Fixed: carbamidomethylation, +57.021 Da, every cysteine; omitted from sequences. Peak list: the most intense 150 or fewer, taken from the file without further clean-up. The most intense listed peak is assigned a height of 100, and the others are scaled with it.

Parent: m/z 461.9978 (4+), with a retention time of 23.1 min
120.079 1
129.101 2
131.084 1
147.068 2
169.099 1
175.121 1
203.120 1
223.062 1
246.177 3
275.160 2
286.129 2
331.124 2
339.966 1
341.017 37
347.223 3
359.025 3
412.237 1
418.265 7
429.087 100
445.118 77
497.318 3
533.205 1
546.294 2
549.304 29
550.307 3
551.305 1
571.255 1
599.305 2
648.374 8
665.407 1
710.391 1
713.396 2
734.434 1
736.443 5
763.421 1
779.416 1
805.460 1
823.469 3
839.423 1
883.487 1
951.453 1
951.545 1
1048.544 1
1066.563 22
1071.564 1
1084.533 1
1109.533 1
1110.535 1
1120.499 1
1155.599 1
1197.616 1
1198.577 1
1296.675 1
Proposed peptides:
1) LNRLPAASAGDMVMATVK [99%]
Modifications: none
Formula: C78H137N23O24S2
Calculated monoisotopic mass: 1843.9648 Da
Precursor error: -1.5 ppm
Matched intensity: 30%
Fragment matches:
549.304	y5
1066.563	b11
648.374	y6
418.265	y4
736.443	b7
823.469	b8
550.307	y5 M+1
246.177	y2
497.318	b4
347.223	y3
129.101	y1-H2O
331.124	int(SAGD)
275.160	y5 2+
599.305	b12 2+
412.237	b8 2+
951.545	b10
1197.616	b12
665.407	b6
779.416	y7
1048.544	b11-H2O
805.460	b8-H2O
951.453	y9
1109.533	y11
1296.675	b13
1110.535	y11 M+1

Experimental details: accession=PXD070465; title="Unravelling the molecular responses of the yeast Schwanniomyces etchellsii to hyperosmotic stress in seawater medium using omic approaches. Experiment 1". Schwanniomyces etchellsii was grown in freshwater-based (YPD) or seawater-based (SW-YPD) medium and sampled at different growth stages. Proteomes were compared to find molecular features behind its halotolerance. Sample details: organism: Schwanniomyces etchellsii; strain: CECT 11406; material: yeast cells. Enzyme: trypsin. Measured on TripleTOF 6600+.